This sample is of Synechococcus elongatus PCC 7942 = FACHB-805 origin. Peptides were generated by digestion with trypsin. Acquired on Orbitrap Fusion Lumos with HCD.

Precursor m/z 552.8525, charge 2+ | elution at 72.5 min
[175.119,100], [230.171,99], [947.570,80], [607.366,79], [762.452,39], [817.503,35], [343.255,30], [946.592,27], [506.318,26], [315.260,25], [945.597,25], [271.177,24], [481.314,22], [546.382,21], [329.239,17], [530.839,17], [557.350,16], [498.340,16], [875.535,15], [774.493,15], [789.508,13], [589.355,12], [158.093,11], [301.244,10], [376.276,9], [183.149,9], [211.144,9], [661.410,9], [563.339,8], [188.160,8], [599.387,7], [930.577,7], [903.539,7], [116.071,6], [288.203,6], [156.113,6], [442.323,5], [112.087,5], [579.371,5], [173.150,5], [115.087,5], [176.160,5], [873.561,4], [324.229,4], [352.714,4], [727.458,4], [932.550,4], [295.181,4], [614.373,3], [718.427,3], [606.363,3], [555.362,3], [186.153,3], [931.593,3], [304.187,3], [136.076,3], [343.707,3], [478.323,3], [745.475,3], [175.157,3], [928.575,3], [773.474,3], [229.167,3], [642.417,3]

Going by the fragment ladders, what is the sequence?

Taking the precursor at m/z 552.8525 with its charge of 2+, we get a neutral mass of 1103.690 Da.

y series, read from the C-terminus, beginning at water plus a proton (19.018):
y1 175.119: +156.101 = R
y2 288.203: +113.084 = L/I
y4 498.340: +210.137 = a gap consistent with L/I + P
y5 599.387: +101.047 = T
y6 762.452: +163.065 = Y
Last y ion to whole peptide (MH+): 342.25 = L/I with the terminal +229.16

The b ions, taken from the N-terminus, build up from a proton (1.007):
b1 343.255: +342.248 = L/I with the terminal +229.16
b2 506.318: +163.063 = Y
b3 607.366: +101.048 = T
b5 817.503: +210.137 = a gap consistent with L/I + P
Last b ion to whole peptide (MH+, less water): 269.18 = a gap consistent with L/I + R

Result: (tmt)-LYT<gap 210.137>LR, incomplete where a mass is shown. L = Leu or Ile.

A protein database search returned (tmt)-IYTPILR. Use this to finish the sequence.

210.137: PI, 210.137 by calculation
Whole peptide: calculated 1103.691 Da, measured 1103.690.

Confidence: 99%
Annotated peaks: 112.087 -> imm. R-17; 136.076 -> imm. Y; 158.093 -> y1-17; 175.119 -> y1; 183.149 -> int PI-28; 211.144 -> int PI; 230.171 -> cleaved tag; 271.177 -> y2-17; 288.203 -> y2; 315.260 -> a1; 324.229 -> int PIL; 343.255 -> b1; 478.323 -> a2; 481.314 -> y4-17; 498.340 -> y4; 506.318 -> b2; 579.371 -> a3; 589.355 -> b3-18; 599.387 -> y5; 607.366 -> b3; 762.452 -> y6; 789.508 -> a5; 817.503 -> b5